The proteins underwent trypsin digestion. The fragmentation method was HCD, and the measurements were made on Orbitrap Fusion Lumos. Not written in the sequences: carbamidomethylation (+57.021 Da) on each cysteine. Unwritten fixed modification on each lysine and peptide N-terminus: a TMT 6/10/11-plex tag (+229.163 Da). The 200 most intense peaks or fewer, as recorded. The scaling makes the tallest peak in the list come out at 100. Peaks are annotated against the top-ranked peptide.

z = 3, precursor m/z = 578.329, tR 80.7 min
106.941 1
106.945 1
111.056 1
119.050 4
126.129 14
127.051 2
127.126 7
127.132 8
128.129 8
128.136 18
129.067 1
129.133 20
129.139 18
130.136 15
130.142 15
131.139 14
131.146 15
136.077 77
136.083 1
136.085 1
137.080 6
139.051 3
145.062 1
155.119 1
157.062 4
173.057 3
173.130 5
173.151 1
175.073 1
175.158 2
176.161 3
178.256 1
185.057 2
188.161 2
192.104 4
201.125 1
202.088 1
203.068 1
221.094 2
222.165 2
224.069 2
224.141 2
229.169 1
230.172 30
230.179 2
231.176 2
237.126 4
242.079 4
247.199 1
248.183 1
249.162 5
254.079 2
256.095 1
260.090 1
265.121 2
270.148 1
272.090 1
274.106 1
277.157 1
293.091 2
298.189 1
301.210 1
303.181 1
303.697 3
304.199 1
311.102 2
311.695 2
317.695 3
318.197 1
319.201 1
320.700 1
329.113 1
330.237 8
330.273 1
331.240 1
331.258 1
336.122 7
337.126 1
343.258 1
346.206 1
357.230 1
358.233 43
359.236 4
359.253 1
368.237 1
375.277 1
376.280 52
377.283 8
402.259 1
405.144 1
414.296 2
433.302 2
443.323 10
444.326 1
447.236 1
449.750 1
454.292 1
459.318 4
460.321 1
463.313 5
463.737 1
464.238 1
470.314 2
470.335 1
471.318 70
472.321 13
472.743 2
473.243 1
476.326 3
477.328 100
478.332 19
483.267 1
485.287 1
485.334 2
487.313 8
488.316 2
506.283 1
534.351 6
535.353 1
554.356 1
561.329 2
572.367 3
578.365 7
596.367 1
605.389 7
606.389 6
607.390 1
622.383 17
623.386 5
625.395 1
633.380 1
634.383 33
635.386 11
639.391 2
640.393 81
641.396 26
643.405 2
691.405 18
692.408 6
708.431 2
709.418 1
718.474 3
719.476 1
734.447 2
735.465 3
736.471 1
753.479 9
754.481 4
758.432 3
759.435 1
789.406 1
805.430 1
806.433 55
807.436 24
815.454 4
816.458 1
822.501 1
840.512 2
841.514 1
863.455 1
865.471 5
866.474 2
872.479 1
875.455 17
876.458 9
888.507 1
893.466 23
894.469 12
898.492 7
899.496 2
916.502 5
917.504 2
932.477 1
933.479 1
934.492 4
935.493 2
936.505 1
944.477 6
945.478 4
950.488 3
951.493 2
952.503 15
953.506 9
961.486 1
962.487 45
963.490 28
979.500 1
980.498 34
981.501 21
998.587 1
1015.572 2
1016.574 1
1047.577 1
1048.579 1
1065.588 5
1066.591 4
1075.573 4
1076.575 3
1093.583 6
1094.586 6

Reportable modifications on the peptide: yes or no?
None.

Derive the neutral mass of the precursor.
1731.965 Da, from (m/z − 1.00728) × 3.

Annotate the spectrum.
y1 +K 376.280, y2 +T 477.328, y3 +Y 640.393, y3²⁺ 320.700, y4 +L 753.479, y5 +S 840.512, b1 +Q 358.233, b2 +I 471.318, b3 +Y 634.383, b4 +G 691.405, b5 +D 806.433, b6 +S 893.466, b7 +S 980.498, b8 +L 1093.583, y1-NH3 359.253, y2-H2O 459.318, y3-H2O 622.383, y3-H2O²⁺ 311.695, y4-H2O 735.465, y4-H2O²⁺ 368.237, y5-H2O 822.501, b2-NH3 454.292, b5-NH3 789.406, b6-H2O 875.455, b7-H2O 962.487, b8-H2O 1075.573, a1 330.237, a2 443.323, a6 865.471, a7 952.503, a8 1065.588, internal GD-CO 145.062, internal SS-H2O 157.062, internal GD 173.057, internal SL-CO 173.130, internal SS 175.073, internal DS-H2O 185.057, internal SL 201.125, internal DS 203.068, internal YG 221.094, internal YT-CO 237.126, internal GDS-H2O 242.079, internal IY-CO 249.162, internal GDS 260.090, internal YT 265.121, internal IY 277.157, internal YGD 336.122, immonium Y 136.077, cleaved tag 230.172, reporter ion 126.129, reporter ion 127.126, reporter ion 127.132, reporter ion 128.129, reporter ion 128.136, reporter ion 129.133, reporter ion 129.139, reporter ion 130.136, reporter ion 130.142, reporter ion 131.139, reporter ion 131.146, immonium Y M+1 137.080, cleaved tag M+1 231.176, a1 M+1 331.240, internal YGD M+1 337.126, b1 M+1 359.236, y1 M+1 377.283, a2 M+1 444.326, y2-H2O M+1 460.321, b2 M+1 472.321, y2 M+1 478.332, y3-H2O M+1 623.386, b3 M+1 635.386, y3 M+1 641.396, b4 M+1 692.408, y4-H2O M+1 736.471, y4 M+1 754.481, b5 M+1 807.436, y5 M+1 841.514, a6 M+1 866.474, b6-H2O M+1 876.458, b6 M+1 894.469, a7 M+1 953.506, b7-H2O M+1 963.490, b7 M+1 981.501, a8 M+1 1066.591, b8-H2O M+1 1076.575, b8 M+1 1094.586

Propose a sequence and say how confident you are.
QIYGDSSLYTK [confident]
Looks chimeric with: AIASADGTVIAASK/3 at m/z 578.35, with b2 414.296, y2 463.313, b3 485.334, y3 534.351, b4 572.367, y4 605.389, b5 643.405, y5 718.474, b6 758.432, b7 815.454, b8 916.502, b9 1015.572